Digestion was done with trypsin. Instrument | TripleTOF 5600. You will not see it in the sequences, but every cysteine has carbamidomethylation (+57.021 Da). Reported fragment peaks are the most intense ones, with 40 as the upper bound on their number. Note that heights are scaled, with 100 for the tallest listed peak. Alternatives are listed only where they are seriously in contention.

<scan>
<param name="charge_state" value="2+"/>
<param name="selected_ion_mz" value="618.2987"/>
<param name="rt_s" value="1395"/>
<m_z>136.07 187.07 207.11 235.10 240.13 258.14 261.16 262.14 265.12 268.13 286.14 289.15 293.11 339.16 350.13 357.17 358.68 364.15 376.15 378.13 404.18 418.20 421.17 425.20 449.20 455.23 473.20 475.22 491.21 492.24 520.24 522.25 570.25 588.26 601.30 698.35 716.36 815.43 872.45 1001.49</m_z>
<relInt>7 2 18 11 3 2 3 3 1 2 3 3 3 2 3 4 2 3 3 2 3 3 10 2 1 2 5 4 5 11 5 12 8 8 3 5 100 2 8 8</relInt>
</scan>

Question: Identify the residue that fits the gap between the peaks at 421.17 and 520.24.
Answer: The residue matching the gap of 99.07 is valine (V), residue mass 99.07.

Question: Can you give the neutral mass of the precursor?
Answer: 1234.583 Da, the result of (m/z minus 1.00728) times 2.

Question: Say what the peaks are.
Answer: Y immonium (136.07) | int. EG (187.07) | a2 (207.11) | b2 (235.10) | y2 (262.14) | int. YE-CO (265.12) | int. EGV-H2O (268.13) | int. EGV (286.14) | int. YE (293.11) | int. YEG (350.13) | y6 2+ (358.68) | b3 (364.15) | int. PYD (376.15) | b4 (421.17) | y3 (425.20) | int. YEGV (449.20) | int. PPPY (455.23) | int. PPYD (473.20) | y9-H2O 2+ (492.24) | b5 (520.24) | y4 (522.25) | int. PPPYD (570.25) | y5-H2O (601.30) | y6-H2O (698.35) | y6 (716.36) | y7 (815.43) | y8 (872.45) | y9 (1001.49)

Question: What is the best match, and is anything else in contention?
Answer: AYEGVPPPYDK (prob. 99%)